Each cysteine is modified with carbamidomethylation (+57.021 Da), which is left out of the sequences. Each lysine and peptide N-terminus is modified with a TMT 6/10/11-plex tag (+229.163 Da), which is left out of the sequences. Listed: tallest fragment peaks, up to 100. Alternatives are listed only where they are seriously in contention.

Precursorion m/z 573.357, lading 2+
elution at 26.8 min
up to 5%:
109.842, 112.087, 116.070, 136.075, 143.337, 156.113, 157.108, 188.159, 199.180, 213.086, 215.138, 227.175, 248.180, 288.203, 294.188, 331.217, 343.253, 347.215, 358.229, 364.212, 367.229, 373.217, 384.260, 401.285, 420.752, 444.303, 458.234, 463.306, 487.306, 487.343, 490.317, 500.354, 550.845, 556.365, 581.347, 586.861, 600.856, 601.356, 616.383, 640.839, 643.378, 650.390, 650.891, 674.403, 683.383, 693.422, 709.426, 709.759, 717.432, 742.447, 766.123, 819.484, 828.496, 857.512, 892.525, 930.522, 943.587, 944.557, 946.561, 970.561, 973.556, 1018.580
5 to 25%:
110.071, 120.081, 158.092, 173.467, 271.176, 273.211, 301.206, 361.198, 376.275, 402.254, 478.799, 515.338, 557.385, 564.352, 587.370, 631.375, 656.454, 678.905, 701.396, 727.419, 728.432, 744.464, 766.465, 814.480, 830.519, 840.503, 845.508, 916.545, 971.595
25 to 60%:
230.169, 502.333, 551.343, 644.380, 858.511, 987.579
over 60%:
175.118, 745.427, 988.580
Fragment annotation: 112.09: immonium R-NH3; 157.11: y1-H2O; 158.09: y1-NH3; 175.12: y1; 199.18: int(LL-CO); 215.14: int(TL); 227.18: int(LL); 230.17: cleaved tag; 271.18: y2-NH3; 273.21: a1; 288.20: y2; 301.21: b1; 384.26: y3-NH3; 401.29: y3; 402.25: b2; 487.34: a3; 502.33: y4; 515.34: b3; 564.35: p-H2O++; 616.38: a4; 631.38: y5; 644.38: b4; 717.43: a5; 727.42: b5-H2O; 744.46: y6; 745.43: b5; 830.52: a6; 840.50: b6-H2O; 845.51: y7; 858.51: b6; 971.60: b7
First choice: ATLETLLR
ID confidence: 0.99
Modifications: only the fixed ones | Formula: C48[13C]4H93N12[15N]O15 | Matched intensity: 53% | Backbone bonds with an ion: 7 of 7 | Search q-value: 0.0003 | Protein's organism: Chaetomium thermophilum | Neutral mass: 1144.699 Da | Order not fixed by the main ion series: none

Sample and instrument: The sample analysed here came from Thermochaetoides thermophila. The sample: strain: CGMCC 3.17990; material: mycelium; medium: CCM medium; time: 3 days growth; temperature: 30, 50 and 55 °C mixed in one TMT set; fraction: 17. Proteins were cut into peptides with trypsin. Instrument: Q Exactive Plus (fragmentation by HCD).